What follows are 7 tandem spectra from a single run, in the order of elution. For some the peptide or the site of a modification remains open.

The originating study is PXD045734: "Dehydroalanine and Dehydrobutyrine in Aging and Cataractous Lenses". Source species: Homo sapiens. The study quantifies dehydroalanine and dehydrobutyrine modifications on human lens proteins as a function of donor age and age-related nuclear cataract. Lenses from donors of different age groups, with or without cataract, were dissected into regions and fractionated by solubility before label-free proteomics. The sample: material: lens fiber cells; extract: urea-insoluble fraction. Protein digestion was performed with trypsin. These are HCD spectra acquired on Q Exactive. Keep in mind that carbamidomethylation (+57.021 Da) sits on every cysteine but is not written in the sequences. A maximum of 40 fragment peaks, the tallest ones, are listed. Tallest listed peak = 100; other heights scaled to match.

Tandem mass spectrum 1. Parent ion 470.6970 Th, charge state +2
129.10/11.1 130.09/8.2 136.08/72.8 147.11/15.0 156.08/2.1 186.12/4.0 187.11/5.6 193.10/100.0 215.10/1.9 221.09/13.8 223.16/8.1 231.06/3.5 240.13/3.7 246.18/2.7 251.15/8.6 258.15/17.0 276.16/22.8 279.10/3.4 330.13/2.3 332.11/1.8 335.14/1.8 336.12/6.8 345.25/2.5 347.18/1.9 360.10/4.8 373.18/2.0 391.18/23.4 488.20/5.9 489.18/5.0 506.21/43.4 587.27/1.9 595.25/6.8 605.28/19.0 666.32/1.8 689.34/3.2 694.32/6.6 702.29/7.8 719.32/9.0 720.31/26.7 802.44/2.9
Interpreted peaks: no assignments
Candidate: none found

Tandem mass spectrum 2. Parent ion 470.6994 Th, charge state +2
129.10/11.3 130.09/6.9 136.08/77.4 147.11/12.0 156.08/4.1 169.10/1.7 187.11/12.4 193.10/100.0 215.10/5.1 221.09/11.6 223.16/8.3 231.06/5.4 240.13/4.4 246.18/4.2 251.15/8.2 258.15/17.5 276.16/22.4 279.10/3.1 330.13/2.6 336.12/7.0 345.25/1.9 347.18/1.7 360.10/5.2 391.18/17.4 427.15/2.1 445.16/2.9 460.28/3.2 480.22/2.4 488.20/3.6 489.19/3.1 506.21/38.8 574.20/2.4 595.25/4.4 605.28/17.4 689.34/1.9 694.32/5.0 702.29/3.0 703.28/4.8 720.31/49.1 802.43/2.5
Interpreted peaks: no assignments
Candidate: unidentified
Part of the spectrum fits: HLNDDVVK/2 at m/z 470.25, with y1 147.11, y2 246.18, b2 251.15, y3 345.25, y4 460.28, b4 480.22, b5 595.25, b6 694.32, y7 802.43

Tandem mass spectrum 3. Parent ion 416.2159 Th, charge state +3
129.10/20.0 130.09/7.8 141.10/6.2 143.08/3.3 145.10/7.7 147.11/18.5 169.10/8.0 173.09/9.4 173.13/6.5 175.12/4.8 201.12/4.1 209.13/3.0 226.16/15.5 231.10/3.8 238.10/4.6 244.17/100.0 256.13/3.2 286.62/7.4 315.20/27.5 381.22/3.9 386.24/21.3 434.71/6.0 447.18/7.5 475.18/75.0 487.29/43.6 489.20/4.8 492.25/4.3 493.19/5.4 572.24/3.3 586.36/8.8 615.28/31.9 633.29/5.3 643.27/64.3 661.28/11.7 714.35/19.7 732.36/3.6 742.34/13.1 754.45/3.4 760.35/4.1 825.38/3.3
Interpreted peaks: no assignments
Candidate: unknown

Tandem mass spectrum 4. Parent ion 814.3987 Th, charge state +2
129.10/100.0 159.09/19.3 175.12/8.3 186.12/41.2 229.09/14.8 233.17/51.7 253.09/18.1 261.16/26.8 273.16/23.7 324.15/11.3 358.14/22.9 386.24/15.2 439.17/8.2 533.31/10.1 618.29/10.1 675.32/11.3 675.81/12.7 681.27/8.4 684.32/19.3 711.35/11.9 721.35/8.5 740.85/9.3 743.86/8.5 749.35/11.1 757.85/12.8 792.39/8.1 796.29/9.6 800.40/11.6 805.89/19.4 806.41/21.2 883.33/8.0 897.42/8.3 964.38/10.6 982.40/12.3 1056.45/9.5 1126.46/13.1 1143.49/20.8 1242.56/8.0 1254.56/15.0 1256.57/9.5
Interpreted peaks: no assignments
Candidate: no reliable match

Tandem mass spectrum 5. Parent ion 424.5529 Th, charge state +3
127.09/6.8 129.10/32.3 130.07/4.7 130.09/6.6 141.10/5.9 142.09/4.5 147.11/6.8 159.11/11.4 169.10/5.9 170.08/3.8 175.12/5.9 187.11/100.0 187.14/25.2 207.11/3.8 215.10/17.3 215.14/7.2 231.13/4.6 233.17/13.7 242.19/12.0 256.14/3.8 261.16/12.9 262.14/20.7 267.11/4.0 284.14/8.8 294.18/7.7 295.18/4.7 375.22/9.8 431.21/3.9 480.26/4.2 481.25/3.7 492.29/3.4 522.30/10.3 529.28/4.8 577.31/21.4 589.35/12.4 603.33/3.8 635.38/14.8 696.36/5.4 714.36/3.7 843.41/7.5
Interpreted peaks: no assignments
Candidate: not identified

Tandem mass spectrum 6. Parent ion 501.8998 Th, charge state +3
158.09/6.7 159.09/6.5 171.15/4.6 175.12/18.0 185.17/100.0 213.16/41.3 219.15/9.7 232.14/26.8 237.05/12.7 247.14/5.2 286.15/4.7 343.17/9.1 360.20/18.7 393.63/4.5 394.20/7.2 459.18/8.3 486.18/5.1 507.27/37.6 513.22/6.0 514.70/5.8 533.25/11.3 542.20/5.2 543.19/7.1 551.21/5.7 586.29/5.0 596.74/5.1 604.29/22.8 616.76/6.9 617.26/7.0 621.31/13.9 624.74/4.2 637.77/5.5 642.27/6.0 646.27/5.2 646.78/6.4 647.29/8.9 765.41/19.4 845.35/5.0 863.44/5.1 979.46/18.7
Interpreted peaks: no assignments
Candidate: unknown

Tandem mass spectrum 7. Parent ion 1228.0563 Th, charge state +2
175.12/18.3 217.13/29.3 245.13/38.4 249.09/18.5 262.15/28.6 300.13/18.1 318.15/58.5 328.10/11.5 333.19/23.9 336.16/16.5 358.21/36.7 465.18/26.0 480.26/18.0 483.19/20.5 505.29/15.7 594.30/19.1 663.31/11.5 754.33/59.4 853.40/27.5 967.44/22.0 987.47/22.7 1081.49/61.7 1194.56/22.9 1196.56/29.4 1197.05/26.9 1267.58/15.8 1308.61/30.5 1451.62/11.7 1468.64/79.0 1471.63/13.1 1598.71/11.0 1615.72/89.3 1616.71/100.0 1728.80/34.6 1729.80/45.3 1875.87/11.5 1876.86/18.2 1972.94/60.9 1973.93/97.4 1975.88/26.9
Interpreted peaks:
175.12	y1 +R
262.15	y2 +S
333.19	y3 +A
480.26	y4 +F
594.30	y5 +N
754.33	y6 +C
853.40	y7 +V
967.44	y8 +N
1081.49	y9 +N
1194.56	y10 +I
1308.61	y11 +N
1468.64	y12 +C
1615.72	y13 +F
1728.80	y14 +L
1875.87	y15 +F
1972.94	y16 +P
336.16	b3 +FST
483.19	b4 +M[+15.9949]
987.47	b8
1975.88	b16
245.13	y2-NH3
1451.62	y12-NH3
318.15	b3-H2O
465.18	b4-H2O
663.31	b6-CH4SO
1471.63	b12-NH3
249.09	internal-TM[+15.9949]
358.21	internal-PFL
505.29	internal-PFLF
1616.71	y13+i
1729.80	y14+i
1876.86	y15+i
1973.93	y16+i
Candidate: FSTM[+15.9949]PFLFCNINNVCNFASR
Estimated confidence: almost certain
Modifications: oxidation on M4
Elemental formula: C108H159N29O31S3